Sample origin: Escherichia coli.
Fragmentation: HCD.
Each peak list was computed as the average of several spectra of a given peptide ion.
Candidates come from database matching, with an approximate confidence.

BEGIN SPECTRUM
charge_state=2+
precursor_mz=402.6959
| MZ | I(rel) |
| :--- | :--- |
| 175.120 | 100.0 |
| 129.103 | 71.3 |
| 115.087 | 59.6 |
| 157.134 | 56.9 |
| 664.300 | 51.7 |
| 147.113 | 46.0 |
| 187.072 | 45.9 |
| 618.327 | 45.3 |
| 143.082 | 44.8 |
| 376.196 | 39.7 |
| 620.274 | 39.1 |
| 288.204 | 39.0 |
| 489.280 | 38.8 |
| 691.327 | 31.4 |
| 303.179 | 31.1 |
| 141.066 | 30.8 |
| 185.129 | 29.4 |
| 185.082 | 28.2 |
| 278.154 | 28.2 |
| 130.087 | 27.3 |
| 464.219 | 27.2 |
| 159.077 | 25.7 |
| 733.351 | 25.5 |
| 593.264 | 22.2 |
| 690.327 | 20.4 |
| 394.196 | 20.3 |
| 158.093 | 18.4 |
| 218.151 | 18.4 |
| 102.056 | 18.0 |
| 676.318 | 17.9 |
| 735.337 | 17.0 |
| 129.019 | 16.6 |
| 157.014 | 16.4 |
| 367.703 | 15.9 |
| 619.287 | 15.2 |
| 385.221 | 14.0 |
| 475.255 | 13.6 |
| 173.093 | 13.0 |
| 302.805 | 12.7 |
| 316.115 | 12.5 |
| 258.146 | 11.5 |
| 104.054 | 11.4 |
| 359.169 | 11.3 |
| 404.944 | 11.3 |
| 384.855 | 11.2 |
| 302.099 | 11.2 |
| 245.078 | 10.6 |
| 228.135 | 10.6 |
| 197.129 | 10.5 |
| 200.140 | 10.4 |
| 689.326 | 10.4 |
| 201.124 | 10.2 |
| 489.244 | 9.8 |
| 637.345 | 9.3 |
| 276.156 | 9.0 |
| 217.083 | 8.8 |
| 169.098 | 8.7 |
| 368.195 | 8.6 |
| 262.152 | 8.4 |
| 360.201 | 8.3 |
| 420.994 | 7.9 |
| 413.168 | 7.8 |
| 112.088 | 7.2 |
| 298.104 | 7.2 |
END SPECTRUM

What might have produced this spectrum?
ADEINSR
Estimated probability: 99%

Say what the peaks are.
175.120 y1, 262.152 y2, 376.196 y3, 489.280 y4, 618.327 y5, 733.351 y6, 187.072 b2, 316.115 b3, 158.093 y1-NH3, 359.169 y3-NH3, 298.104 b3-H2O, 159.077 a2, 102.056 immonium E, 112.088 immonium R-NH3

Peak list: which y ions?
y1, y2, y3, y4, y5 and y6.

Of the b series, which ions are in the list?
b2 and b3.